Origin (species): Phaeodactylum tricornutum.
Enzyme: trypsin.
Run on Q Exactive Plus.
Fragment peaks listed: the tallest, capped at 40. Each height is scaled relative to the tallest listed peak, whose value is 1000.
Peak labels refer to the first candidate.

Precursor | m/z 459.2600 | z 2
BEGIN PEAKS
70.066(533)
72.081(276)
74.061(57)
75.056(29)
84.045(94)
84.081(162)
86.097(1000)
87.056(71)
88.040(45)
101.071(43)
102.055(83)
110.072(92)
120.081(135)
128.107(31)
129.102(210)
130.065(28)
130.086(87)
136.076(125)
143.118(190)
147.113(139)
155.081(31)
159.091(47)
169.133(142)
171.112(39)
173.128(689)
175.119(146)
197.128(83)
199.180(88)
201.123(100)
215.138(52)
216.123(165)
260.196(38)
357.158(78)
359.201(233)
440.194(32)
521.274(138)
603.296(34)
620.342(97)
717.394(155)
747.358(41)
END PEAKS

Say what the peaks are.
147.113 -> y1; 260.196 -> y2; 521.274 -> y4; 620.342 -> y5; 717.394 -> y6; 359.201 -> y6^2; 201.123 -> b2; 129.102 -> y1-H2O; 130.086 -> y1-NH3; 173.128 -> a2; 169.133 -> internal-PV-CO; 197.128 -> internal-PV; 215.138 -> internal-TL; 357.158 -> internal-PVC[Carbamidomethyl]; 70.066 -> imm(P); 72.081 -> imm(V); 74.061 -> imm(T); 84.081 -> imm(K-NH3); 86.097 -> imm(L/I)

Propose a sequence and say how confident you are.
SIPVC[Carbamidomethyl]TLK
Certainty: 99%

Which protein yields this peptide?
E1 ubiquitin-activating enzyme (hUba1, B7G3Z1), residues 610 to 617.

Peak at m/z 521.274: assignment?
m/z 521.274, ion y4, the last 4 residues (CTLK), charge 1+.

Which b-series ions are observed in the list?
b2.

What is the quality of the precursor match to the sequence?
Expected m/z 459.2599; deviation +0.3 ppm.